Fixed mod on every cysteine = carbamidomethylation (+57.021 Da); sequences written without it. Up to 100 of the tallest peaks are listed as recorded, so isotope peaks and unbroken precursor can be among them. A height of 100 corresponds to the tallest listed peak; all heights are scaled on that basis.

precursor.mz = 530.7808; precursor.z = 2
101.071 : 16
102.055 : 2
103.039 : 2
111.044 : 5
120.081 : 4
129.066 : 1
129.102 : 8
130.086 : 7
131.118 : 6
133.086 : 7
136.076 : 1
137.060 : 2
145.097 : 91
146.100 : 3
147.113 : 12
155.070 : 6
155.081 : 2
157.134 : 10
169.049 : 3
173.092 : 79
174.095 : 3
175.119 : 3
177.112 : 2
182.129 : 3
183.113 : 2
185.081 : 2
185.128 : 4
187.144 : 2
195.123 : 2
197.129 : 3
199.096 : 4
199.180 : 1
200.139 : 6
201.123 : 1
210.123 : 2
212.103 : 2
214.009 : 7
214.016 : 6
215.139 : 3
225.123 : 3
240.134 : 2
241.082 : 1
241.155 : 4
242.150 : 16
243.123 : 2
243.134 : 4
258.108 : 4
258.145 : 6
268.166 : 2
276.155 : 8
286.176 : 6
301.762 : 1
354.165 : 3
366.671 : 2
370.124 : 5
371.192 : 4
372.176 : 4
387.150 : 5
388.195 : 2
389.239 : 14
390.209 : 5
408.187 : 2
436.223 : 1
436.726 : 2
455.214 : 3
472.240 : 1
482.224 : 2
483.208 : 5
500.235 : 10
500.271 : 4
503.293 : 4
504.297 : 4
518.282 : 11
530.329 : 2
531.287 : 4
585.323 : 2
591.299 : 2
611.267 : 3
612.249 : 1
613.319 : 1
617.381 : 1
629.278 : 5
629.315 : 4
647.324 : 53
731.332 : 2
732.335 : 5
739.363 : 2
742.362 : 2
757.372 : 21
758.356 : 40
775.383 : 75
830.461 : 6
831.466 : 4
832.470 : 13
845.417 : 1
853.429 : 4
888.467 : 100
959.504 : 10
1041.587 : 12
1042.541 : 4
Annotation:
immonium Q: 101.071
immonium E: 102.055
y1-H2O: 129.102
y1-NH3: 130.086
a2: 145.097
a2 isotope: 146.100
y1: 147.113
b2-H2O: 155.081
int(AI-CO): 157.134
b2: 173.092
b2 isotope: 174.095
int(AI): 185.128
int(EL-CO): 215.139
int(EL-H2O): 225.123
int(IQ): 242.150
int(EL): 243.134
int(QE): 258.108
y2-H2O: 258.145
b3-H2O: 268.166
y2: 276.155
b3: 286.176
int(EEL-H2O): 354.165
int(IQE): 371.192
int(EEL): 372.176
int(QEE): 387.150
y6++: 388.195
y3: 389.239
y7-NH3++: 436.223
int(IQEE): 500.235
y4-H2O: 500.271
y4: 518.282
y5-H2O: 629.315
y5: 647.324
y6-H2O: 757.372
y6-NH3: 758.356
y6: 775.383
y7: 888.467
y8: 959.504
Likeliest peptide: TAIQEELEK (confident)
Modified residues: none; Chemical formula: C45H77N11O18; Matched intensity: 76%; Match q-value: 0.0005; Protein: Aspartyl aminopeptidase (DNPEP, Q9ULA0); Neutral mass: 1059.547 Da

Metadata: Taxonomy: Homo sapiens. Sample conditions: strain: U2OS; material: cell lysate pull-down (bound fraction); extract: nanotrap immunoprecipitation. Digestion enzyme: trypsin. The instrument in this experiment was Q Exactive HF. The peak lists were processed by MaxQuant, which moves fragments of known charge to their 1+ m/z.